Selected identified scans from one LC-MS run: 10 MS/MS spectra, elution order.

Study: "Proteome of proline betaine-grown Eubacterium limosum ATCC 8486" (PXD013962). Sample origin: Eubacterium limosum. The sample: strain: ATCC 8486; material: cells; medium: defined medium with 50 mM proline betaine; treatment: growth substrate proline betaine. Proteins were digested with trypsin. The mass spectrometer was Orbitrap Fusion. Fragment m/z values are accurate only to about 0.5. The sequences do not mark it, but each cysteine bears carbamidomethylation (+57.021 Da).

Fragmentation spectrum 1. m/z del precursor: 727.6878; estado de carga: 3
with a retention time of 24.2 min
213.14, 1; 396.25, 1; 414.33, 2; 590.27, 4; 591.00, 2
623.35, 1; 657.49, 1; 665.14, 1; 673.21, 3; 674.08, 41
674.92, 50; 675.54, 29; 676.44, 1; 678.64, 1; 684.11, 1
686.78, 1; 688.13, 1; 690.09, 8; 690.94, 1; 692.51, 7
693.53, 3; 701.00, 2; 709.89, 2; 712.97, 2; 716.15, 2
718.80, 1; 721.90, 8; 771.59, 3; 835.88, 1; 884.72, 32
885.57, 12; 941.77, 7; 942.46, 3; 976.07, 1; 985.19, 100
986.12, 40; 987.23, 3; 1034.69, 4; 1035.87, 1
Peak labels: 414.33 (b4), 590.27 (y15(3+)), 673.21 (y5-NH3), 721.90 (precursor-H2O(3+)), 771.59 (y13(2+)), 884.72 (y15(2+)), 941.77 (y16(2+)), 985.19 (y17(2+)), 1034.69 (y18(2+))
Best hit: IVSNPEYGATMINTEKEER (90%)
Modifications: none; Calculated mass: 2180.0419 Da; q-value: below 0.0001; Order not fixed by the main ion series: P5-E6, Y7-R19

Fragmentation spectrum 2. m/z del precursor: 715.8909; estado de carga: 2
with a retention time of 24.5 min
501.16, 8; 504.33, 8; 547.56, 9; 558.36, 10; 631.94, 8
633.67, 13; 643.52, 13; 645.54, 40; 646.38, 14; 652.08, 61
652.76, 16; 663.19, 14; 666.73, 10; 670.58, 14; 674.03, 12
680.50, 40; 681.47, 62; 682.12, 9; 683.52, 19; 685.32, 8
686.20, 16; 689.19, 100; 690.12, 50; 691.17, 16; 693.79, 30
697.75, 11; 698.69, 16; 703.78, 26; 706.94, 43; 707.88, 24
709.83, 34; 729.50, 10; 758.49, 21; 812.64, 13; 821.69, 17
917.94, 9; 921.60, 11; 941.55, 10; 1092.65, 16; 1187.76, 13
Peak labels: 501.16 (y4), 558.36 (y5), 645.54 (y6), 646.38 (y6 iso1), 652.08 (y12(2+)), 680.50 (y13(2+)), 706.94 (precursor-H2O(2+)), 758.49 (y7), 921.60 (y8), 1092.65 (y10), 1187.76 (b12)
Best hit: AGPLGNYLSGRTPK (99%)
Modifications: none; Calculated mass: 1429.7678 Da; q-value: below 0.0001; Order not fixed by the main ion series: P3-L4, G5-N6, R11-T12, P13-K14

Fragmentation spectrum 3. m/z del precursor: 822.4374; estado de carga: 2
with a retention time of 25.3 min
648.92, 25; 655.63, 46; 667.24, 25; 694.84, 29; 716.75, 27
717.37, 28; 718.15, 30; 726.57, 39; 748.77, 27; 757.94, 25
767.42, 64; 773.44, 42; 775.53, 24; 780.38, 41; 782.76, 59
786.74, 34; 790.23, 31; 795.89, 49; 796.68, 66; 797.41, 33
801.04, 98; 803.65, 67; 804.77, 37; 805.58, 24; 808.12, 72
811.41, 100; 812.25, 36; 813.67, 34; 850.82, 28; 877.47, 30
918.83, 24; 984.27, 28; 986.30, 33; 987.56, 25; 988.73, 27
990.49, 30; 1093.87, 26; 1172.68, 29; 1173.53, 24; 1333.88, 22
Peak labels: 716.75 (y14(2+)), 767.42 (y7), 813.67 (precursor-H2O(2+)), 877.47 (b9), 987.56 (y9), 990.49 (b10), 1172.68 (y12), 1173.53 (y12 iso1)
Best hit: VLVCGGAGYIGSHVVR (90%)
Modifications: only the fixed ones; Calculated mass: 1642.8613 Da; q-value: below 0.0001; Order not fixed by the main ion series: V1-L2, V3-C4, G5-A7, G8-Y9, G11-R16

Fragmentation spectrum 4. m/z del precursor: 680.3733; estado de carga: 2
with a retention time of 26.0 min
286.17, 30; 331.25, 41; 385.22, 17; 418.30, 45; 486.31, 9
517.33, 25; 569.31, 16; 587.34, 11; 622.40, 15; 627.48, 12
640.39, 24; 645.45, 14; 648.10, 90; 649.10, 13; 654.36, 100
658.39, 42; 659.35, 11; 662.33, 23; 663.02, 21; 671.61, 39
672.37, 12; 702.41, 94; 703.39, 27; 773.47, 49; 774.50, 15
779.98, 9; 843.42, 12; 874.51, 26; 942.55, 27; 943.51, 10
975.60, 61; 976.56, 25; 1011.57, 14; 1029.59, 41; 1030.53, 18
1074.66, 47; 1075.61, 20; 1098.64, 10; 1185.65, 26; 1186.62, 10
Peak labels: 286.17 (b2), 331.25 (y3), 385.22 (b3), 418.30 (y4), 486.31 (b4), 517.33 (y5), 569.31 (b5-H2O), 587.34 (b5), 627.48 (y6-H2O), 640.39 (b6-H2O), 645.45 (y6), 658.39 (b6), 659.35 (b6 iso1), 671.61 (precursor-H2O(2+)), 702.41 (y7), 703.39 (y7 iso1), 773.47 (y8), 774.50 (y8 iso1), 843.42 (b8), 874.51 (y9), 942.55 (b9), 943.51 (b9 iso1), 975.60 (y10), 976.56 (y10 iso1), 1011.57 (b10-H2O), 1029.59 (b10), 1030.53 (b10 iso1), 1074.66 (y11), 1075.61 (y11 iso1), 1185.65 (b12), 1186.62 (b12 iso1)
Best hit: VWVTTAGQVSGVR (99%)
Modifications: none; Calculated mass: 1358.7306 Da; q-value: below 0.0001; Order not fixed by the main ion series: V1-W2, G11-V12

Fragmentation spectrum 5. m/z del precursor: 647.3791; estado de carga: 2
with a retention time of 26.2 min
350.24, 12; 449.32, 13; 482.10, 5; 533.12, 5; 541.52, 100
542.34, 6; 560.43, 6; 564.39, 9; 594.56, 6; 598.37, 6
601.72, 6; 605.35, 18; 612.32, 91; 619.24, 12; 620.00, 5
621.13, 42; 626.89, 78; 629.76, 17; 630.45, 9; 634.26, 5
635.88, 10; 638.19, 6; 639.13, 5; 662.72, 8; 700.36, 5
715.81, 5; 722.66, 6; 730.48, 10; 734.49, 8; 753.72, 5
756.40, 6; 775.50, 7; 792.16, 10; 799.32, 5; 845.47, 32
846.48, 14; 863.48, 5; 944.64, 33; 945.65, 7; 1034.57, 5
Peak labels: 350.24 (b3), 449.32 (b4), 541.52 (y10(2+)), 560.43 (y5), 564.39 (b5), 730.48 (y7), 734.49 (b7), 845.47 (y8), 846.48 (y8 iso1), 944.64 (y9), 945.65 (y9 iso1), 1034.57 (b10)
Best hit: VLHVDGISNVIK (99%)
Modifications: none; Calculated mass: 1292.7452 Da; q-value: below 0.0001; Order not fixed by the main ion series: V1-L2, G6-I7, S8-V10, I11-K12

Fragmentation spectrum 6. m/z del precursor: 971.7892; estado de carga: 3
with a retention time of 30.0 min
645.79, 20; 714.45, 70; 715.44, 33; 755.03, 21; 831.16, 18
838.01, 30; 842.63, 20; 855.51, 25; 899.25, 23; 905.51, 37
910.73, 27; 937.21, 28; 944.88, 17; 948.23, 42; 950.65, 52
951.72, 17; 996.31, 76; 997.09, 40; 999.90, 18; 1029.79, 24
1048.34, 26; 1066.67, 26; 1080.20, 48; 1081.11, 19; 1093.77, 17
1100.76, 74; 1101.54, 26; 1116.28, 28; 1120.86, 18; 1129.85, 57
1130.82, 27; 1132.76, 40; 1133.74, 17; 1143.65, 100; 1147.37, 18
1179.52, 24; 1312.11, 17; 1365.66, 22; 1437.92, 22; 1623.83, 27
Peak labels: 714.45 (y6), 715.44 (y6 iso1), 831.16 (y15(2+)), 855.51 (b15(2+)), 910.73 (y24(3+)), 948.23 (y25(3+)), 999.90 (b18(2+)), 1029.79 (y18(2+)), 1080.20 (y19(2+)), 1100.76 (b20(2+)), 1129.85 (y20(2+)), 1147.37 (y10), 1179.52 (y21(2+))
Best hit: AIDQEVVTLM(+15.99)HSTHMGCASDPESILR (85%); alternatively none of these (15%)
Modifications: oxidation on M10; Calculated mass: 2912.3467 Da; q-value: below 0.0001; Order not fixed by the main ion series: D3-E5, L9-H11, S12-M15, C17-A18, S19-D20, P21-R26

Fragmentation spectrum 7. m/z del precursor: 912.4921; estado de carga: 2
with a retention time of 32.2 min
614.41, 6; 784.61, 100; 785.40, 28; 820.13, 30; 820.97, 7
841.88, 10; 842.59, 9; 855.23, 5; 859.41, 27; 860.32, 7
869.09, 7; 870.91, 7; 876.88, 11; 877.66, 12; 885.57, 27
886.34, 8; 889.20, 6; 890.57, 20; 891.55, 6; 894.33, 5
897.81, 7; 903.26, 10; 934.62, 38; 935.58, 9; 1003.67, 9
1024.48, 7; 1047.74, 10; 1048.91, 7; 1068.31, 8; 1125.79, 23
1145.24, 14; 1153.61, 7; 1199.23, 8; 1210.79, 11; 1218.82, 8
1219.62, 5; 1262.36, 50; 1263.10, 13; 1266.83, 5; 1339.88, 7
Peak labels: 614.41 (b5), 890.57 (b7), 891.55 (b7 iso1), 934.62 (y8), 935.58 (y8 iso1), 1047.74 (y9), 1048.91 (y9 iso1), 1210.79 (y10), 1339.88 (y11)
Best hit: KDQLEYIPSVIEYVK (90%)
Modifications: none; Calculated mass: 1822.9717 Da; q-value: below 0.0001; Order not fixed by the main ion series: K1-L4, P8-K15

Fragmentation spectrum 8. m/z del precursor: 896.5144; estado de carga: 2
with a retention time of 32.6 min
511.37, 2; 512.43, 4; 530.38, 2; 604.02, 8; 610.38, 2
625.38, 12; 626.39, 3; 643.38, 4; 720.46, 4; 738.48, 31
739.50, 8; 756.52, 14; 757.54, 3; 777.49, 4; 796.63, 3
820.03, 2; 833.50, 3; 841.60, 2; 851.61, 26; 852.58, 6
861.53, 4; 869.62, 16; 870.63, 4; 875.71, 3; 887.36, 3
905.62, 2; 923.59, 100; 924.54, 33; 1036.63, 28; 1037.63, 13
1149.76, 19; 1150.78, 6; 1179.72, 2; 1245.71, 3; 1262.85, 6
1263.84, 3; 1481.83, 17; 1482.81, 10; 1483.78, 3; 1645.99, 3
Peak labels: 511.37 (y4), 512.43 (b5-H2O), 530.38 (b5), 610.38 (y5), 625.38 (b6-H2O), 643.38 (b6), 738.48 (b7-H2O), 739.50 (b7-H2O iso1), 756.52 (b7), 757.54 (b7 iso1), 796.63 (y14(2+)), 841.60 (a8), 851.61 (b8-H2O), 852.58 (b8-H2O iso1), 869.62 (b8), 870.63 (b8 iso1), 905.62 (y8-H2O), 923.59 (y8), 924.54 (y8 iso1), 1036.63 (y9), 1037.63 (y9 iso1), 1149.76 (y10), 1150.78 (y10 iso1), 1245.71 (y11-NH3), 1262.85 (y11), 1645.99 (b15)
Best hit: TVTDLLLIPTDVHNIK (99%)
Modifications: none; Calculated mass: 1791.0142 Da; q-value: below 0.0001; Order not fixed by the main ion series: T1-V2, T3-L5, P9-D11, H13-I15

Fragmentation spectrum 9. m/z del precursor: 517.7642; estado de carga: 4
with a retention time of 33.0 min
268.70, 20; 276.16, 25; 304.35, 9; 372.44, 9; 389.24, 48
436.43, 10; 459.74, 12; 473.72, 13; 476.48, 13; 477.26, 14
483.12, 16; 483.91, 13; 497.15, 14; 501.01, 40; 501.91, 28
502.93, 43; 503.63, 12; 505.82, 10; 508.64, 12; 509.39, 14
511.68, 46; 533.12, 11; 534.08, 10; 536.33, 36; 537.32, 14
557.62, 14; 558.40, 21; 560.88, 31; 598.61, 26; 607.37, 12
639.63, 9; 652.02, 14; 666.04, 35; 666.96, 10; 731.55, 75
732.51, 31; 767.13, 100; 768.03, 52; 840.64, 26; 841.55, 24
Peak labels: 268.70 (y4(2+)), 276.16 (y2), 304.35 (y5(2+)), 389.24 (y3), 511.68 (b14(3+)), 536.33 (y4), 560.88 (y15(3+) or b15(3+)), 607.37 (y5), 666.04 (b12(2+)), 731.55 (b13(2+)), 767.13 (b14(2+)), 840.64 (y15(2+) or b15(2+))
Best hit: MKEIASYIHEGAMAFLTR (90%)
Modifications: none; Calculated mass: 2067.0282 Da; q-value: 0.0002; Order not fixed by the main ion series: M1-A12, T17-R18

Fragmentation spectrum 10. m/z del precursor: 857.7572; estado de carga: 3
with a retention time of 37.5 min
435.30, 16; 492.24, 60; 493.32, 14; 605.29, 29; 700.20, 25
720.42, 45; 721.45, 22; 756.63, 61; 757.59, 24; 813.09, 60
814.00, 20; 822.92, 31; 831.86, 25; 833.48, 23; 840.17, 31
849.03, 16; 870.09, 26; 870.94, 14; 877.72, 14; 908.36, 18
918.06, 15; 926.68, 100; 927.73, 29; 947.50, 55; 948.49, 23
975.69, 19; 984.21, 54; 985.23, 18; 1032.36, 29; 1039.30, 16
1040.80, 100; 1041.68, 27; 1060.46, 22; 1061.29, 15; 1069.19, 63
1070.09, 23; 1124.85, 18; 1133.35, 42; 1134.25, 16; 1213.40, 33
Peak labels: 435.30 (y3), 492.24 (y4), 493.32 (y4 iso1), 605.29 (y5), 700.20 (b12(2+)), 720.42 (y6), 721.45 (y6 iso1), 756.63 (b13(2+)), 813.09 (b14(2+)), 833.48 (y7), 840.17 (y14(2+)), 870.09 (b15(2+)), 926.68 (b16(2+)), 947.50 (y8), 948.49 (y8 iso1), 984.21 (b17(2+)), 1040.80 (b18(2+)), 1069.19 (b19(2+)), 1133.35 (b20(2+)), 1213.40 (b21(2+))
Best hit: DVLMEHPANVYELLNLDIGQCK (99%)
Modifications: only the fixed ones; Calculated mass: 2570.2509 Da; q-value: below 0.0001; Order not fixed by the main ion series: D1-A8, N9-E12